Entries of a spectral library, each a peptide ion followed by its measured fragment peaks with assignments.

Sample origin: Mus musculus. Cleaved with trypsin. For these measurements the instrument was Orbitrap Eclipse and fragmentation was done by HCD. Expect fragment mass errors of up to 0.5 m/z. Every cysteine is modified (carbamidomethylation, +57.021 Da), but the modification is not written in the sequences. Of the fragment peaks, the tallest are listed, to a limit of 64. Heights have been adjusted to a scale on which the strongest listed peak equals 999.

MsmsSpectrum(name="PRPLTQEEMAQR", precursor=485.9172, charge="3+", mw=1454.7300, masses=[185.2,187.1,188.0,212.1,215.1,241.2,254.2,258.1,270.1,324.4,338.3,347.5,351.2,370.5,371.3,374.2,392.8,398.1,402.9,411.8,416.2,417.2,427.5,436.5,438.2,450.2,453.6,460.3,464.2,468.3,476.1,476.9,480.2,483.4,498.3,505.3,511.3,528.4,529.4,547.5,565.3,616.2,622.2,624.4,634.4,655.5,660.4,677.2,693.3,695.5,723.3,739.5,756.3,757.2,763.3,764.2,774.3,796.4,822.6,824.5,825.3,842.4,871.5,874.5], heights=[128,470,106,157,132,157,262,199,104,163,238,200,363,112,109,353,519,319,210,254,169,111,118,999,197,122,168,303,456,605,145,996,168,156,162,540,631,146,253,223,234,111,148,207,499,108,106,165,178,313,129,168,362,107,333,111,229,144,145,714,175,131,135,114], ann=["","","","","","","b2+","","","","b6-H2O++","b6++","b3+","","","y3+","","","","b7++","","","","","","","","","b4+","","","","prec-H2O+++","","","y4+","","","","","b5+","y5-H2O+","","","y5+","","","","b6+","","","","","","y6+","y6+ isotope","","","","","","","",""])
Probability correct: 99%